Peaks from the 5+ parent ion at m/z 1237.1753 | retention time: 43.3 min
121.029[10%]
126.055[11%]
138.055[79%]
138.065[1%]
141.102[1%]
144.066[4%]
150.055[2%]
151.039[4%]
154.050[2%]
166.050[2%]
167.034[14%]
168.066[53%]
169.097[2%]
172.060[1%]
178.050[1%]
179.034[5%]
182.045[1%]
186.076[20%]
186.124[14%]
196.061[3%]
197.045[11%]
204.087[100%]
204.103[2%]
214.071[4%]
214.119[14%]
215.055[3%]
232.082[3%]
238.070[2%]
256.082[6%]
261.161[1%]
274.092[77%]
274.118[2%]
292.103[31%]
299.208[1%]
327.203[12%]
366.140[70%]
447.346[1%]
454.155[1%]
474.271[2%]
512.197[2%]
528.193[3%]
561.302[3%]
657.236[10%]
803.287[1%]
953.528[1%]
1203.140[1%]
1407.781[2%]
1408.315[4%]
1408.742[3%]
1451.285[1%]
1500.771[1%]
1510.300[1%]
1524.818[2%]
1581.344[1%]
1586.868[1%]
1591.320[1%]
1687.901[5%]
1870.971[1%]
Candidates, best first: unknown

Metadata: Sample from Homo sapiens. The digestion used trypsin. Fragmentation: HCD; instrument: Q Exactive HF.